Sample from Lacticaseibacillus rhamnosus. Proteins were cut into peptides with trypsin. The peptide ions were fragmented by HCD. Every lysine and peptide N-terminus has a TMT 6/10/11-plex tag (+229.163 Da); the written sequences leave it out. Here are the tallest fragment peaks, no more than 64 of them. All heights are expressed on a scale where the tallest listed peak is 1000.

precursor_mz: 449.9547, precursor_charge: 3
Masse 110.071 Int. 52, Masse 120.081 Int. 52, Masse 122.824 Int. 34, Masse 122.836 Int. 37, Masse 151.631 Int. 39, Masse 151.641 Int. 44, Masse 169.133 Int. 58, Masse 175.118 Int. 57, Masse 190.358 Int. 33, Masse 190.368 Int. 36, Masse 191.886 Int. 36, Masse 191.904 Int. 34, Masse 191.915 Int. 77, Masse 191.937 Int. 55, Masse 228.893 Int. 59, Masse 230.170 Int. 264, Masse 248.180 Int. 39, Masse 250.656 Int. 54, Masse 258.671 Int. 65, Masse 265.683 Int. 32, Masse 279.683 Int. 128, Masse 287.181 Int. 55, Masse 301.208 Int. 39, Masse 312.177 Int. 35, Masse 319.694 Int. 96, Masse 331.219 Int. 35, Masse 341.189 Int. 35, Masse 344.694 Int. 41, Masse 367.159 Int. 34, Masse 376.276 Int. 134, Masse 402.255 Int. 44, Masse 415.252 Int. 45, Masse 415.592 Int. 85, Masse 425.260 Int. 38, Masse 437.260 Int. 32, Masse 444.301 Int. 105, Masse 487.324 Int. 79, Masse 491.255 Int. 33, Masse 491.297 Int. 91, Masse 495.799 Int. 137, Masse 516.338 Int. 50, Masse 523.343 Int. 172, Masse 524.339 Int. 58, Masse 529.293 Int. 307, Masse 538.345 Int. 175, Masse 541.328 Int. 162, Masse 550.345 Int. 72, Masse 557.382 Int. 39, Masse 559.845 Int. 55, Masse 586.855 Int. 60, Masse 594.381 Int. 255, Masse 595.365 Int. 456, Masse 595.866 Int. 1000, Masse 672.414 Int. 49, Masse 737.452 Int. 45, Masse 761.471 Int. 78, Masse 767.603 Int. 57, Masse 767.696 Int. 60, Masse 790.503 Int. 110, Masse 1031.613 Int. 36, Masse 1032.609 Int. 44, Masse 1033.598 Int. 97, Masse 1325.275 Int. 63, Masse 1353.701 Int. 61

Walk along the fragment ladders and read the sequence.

Precursor m/z = 449.9547, charge = 3+, neutral mass = 1346.842 Da.

The y-ion series, read from the C-terminus, with a start of 19.018 (water plus a proton):
y1 376.276: +357.258 = K(+229.16)
y2 523.343: +147.067 = F
y3 594.381: +71.038 = A
y5 790.503: +196.122 = possibly P + V (order not shown)
Intact peptide (MH+) less the final y ion: 557.35 = a gap that this step does not resolve

b series read N-terminus first; origin at a proton (1.007):
b1 301.208: +300.201 = A with the terminal +229.16
b2 402.255: +101.047 = T

Joining the ladders at b 402.255 and y 790.503: 156.10 = R

Sequence with mass gaps: ATR{196.122}AFK.

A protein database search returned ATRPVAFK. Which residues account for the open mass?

The gap of 196.122 is PV, calculated 196.121.
The peptide's calculated mass is 1346.844 Da.

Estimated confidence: high
Peak assignments: 120.081: imm F; 230.170: cleaved tag; 279.683: b3^2; 301.208: b1; 319.694: b4-17^2; 376.276: y1; 402.255: b2; 523.343: y2; 541.328: b3-17; 594.381: y3; 737.452: b5-17; 790.503: y5